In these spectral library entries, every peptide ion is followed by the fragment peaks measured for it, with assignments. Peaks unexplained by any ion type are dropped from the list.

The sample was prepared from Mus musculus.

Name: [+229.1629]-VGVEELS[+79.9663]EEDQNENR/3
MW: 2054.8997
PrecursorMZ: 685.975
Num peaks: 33
175.120 21 y1+
230.171 31 whole tag
243.109 5 internal-QN
244.093 11 internal-DQ
272.136 11 y2-NH3+
289.163 30 y2+
301.244 10 a1+
329.239 17 b1+
386.261 45 b2+
400.195 6 y3-H2O+
418.205 12 y3+
457.335 29 a3+
485.330 82 b3+
515.222 9 y4-NH3+
532.249 25 y4+
586.378 23 a4+
614.373 100 b4+
642.298 8 y5-H2O+
643.280 26 y5-NH3+
660.308 36 y5+
715.421 28 a5+
725.405 6 b5-H2O+
743.416 81 b5+
758.307 7 y6-NH3+
775.335 39 y6+
856.500 6 b6+
886.368 10 y7-H2O+
887.359 5 y7-NH3+
904.378 25 y7+
925.523 9 b7-H3PO4+
1015.409 6 y8-H2O+
1102.443 8 y9-H3PO4+
1215.526 8 y10-H3PO4+
Probability: 0.99

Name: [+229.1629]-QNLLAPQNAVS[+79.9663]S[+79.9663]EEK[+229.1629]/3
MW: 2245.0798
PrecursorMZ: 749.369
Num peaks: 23
169.098 7 internal-AP
186.088 6 internal-NA
198.124 6 internal-PQ-CO
226.119 31 internal-PQ
230.171 83 whole tag
243.109 6 internal-QN
340.162 22 internal-PQN
358.229 15 b1+
376.276 64 y1+
411.200 16 internal-APQN
472.273 54 b2+
487.309 9 y2-H2O+
505.320 32 y2+
557.362 28 a3+
585.357 85 b3+
616.352 6 y3-H2O+
634.362 10 y3+
670.446 15 a4+
698.441 96 b4+
703.385 9 y4-H3PO4+
741.484 5 a5+
769.479 100 b5+
994.588 6 b7+
Probability: 0.99